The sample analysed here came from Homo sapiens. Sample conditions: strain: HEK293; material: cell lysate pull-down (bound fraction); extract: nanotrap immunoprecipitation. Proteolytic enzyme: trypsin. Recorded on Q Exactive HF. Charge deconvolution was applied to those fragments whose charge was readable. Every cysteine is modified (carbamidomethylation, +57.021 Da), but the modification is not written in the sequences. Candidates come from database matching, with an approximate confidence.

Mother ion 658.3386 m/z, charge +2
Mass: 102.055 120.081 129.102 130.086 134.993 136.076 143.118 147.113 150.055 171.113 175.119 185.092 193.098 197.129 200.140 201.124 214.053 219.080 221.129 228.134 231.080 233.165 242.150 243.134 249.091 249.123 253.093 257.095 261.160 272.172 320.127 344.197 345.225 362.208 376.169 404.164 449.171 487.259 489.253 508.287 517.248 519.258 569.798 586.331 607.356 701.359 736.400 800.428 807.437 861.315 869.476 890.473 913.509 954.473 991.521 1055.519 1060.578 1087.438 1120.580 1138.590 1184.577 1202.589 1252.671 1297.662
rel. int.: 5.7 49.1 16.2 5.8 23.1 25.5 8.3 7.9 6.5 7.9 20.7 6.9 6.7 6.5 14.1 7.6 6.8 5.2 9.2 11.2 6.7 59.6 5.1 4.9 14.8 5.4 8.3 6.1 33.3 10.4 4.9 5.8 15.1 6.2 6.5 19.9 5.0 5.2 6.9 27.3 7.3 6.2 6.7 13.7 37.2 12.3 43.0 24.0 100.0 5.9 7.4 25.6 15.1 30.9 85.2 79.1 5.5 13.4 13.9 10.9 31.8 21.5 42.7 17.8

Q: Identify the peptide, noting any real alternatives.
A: IFTM[Oxidation]AEVYGIR
Conf.: confident, 99%
Competing matches: nothing close

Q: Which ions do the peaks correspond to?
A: y(1) (175.119) | y(3) (345.225) | y(4) (508.287) | y(5) (607.356) | y(6) (736.400) | y(7) (807.437) | y(8) (954.473) | y(9) (1055.519) | y(10) (1202.589) | b(2) (261.160) | b(3) (362.208) | y(8)-CH4SO (890.473) | y(9)-CH4SO (991.521) | y(9)-H2O++ (519.258) | y(10)-CH4SO (1138.590) | y(10)-H2O (1184.577) | b(3)-H2O (344.197) | a(2) (233.165) | internal GI-CO (143.118) | internal GI (171.113) | internal M[Oxidation]A (219.080) | internal FT-CO (221.129) | internal TM[Oxidation]-H2O (231.080) | internal TM[Oxidation] (249.091) | internal FT (249.123) | internal TM[Oxidation]A (320.127) | internal TM[Oxidation]AE (449.171) | E immonium (102.055) | F immonium (120.081) | Y immonium (136.076)

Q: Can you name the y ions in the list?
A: y1, y3, y4, y5, y6, y7, y8, y9 and y10.

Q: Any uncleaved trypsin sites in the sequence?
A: No missed cleavages.

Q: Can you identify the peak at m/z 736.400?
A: It is y(6) at m/z 736.400: the last 6 residues (EVYGIR), charge 1+.

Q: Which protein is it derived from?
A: Importin-9 (IPO9, Q96P70), residues 196 to 206.